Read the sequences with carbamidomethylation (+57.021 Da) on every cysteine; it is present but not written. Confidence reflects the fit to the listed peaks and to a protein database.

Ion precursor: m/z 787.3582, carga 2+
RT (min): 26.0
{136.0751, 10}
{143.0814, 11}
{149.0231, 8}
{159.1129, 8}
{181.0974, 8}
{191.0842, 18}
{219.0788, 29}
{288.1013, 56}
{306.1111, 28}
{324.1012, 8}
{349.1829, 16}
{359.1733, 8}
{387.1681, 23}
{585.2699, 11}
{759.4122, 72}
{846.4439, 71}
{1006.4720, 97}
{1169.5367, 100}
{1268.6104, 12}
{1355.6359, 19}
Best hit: SMSVYCSPAK(gg)SSR (99%)
Modified residues: a diglycine remnant of ubiquitin on K10 | Formula: C63H104N20O23S2 | Mass error: -0.4 ppm | Protein: Sarcoplasmic/endoplasmic reticulum calcium ATPase 1 (Atp2a1, Q8R429) | Taxon: Mus musculus | Residues the ladder does not order: S1-M2, P8-K10, S11-R13
Fragment matches: 136.08 Y immonium; 191.08 a2; 219.08 b2; 288.10 b3-H2O; 306.11 b3; 324.10 internal YC; 349.18 y3; 387.17 b4-H2O; 585.27 y9(2+); 759.41 y6; 846.44 y7; 1006.47 y8; 1169.54 y9; 1268.61 y10; 1355.64 y11

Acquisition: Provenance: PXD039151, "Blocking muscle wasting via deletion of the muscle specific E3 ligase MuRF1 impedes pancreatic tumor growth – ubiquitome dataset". Sample species: Mus musculus. Sample conditions: material: tibialis anterior muscle (pooled); extract: diGly (K-ε-GG) ubiquitin remnant peptide enrichment. Proteins were subjected to digestion with trypsin. The mass spectrometer used was Orbitrap Fusion Lumos, with HCD as the fragmentation method.